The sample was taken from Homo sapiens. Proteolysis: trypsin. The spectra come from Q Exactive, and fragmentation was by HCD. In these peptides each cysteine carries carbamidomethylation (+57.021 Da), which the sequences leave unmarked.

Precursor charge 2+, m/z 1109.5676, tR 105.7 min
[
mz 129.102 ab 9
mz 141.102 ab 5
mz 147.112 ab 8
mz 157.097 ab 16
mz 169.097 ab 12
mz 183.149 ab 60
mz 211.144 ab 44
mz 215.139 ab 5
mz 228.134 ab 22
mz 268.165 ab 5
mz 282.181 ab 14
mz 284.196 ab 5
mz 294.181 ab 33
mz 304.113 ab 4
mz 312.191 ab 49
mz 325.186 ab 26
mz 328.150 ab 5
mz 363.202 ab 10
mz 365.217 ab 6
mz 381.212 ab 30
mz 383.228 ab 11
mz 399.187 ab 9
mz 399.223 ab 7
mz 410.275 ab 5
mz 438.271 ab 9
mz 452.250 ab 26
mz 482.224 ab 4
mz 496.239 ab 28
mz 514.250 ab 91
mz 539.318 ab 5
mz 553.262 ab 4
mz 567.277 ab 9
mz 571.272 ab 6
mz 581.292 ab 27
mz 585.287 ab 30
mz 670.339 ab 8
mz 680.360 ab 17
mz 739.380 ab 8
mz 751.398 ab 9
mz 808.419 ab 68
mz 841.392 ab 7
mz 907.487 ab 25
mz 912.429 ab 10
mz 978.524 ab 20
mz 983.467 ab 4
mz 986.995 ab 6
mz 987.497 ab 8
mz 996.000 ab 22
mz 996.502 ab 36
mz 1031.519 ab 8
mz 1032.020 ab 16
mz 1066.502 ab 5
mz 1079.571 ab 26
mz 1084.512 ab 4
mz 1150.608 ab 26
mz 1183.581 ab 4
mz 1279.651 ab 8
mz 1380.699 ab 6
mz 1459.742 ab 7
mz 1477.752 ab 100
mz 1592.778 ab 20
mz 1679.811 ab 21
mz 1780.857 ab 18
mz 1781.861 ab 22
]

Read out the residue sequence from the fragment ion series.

Precursor (2+) at m/z 1109.5676: neutral mass 2217.121 Da.

From a start of water plus a proton (19.018), the y ions read from the C-terminal end:
y1 147.112: +128.094 = K
y2 294.181: +147.069 = F
y3 381.212: +87.031 = S
y4 452.250: +71.038 = A
y5 581.292: +129.042 = E
y6 680.360: +99.068 = V
y7 751.398: +71.038 = A
y8 808.419: +57.021 = G
y9 907.487: +99.068 = V
y10 978.524: +71.037 = A
y11 1079.571: +101.047 = T
y12 1150.608: +71.037 = A
y13 1279.651: +129.043 = E
y14 1380.699: +101.048 = T
y15 1477.752: +97.053 = P
y16 1592.778: +115.026 = D
y17 1679.811: +87.033 = S
y18 1780.857: +101.046 = T
Intact peptide (MH+) less the final y ion: 437.27 = unidentified residues

The b ions, taken from the N-terminus, build up from a proton (1.007):
b ion 157.097: +156.090 = a gap that could be R, or G + V
b ion 228.134: +71.037 = A
b ion 325.186: +97.052 = P
b ion 438.271: +113.085 = L/I
b ion 539.318: +101.047 = T

Putting the steps together: [156.090]APLTSDPTEATAVGAVEASFK. This is not a full sequence. I and L are not distinguished.

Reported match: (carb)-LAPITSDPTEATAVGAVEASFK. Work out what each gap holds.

- (carb)-L: calculated 156.090, observed 156.090
Its calculated mass is 2217.116 Da, and the precursor gives 2217.121.

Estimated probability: 85%
Marked peaks:
129.102,a1
141.102,internal AP-CO
147.112,y1
157.097,b1
169.097,internal AP
183.149,internal PI-CO
211.144,internal PI
215.139,internal IT
228.134,b2
282.181,internal API
294.181,y2
304.113,internal TSD
312.191,internal PIT
325.186,b3
328.150,internal PTE
363.202,y3-H2O
381.212,y3
383.228,internal APIT
399.187,internal PTEA
399.223,internal PITS
410.275,a4
438.271,b4
452.250,y4
514.250,internal PITSD
539.318,b5
571.272,internal PTEATA
581.292,y5
680.360,y6
739.380,y15^2
751.398,y7
808.419,y8
907.487,y9
978.524,y10
986.995,y20-H2O^2
987.497,y20-H2O^2 iso1
996.000,y20^2
996.502,y20^2 iso1
1031.519,y21^2
1032.020,y21^2 iso1
1079.571,y11
1150.608,y12
1279.651,y13
1380.699,y14
1459.742,y15-H2O
1477.752,y15
1592.778,y16
1679.811,y17
1780.857,y18
1781.861,y18 iso1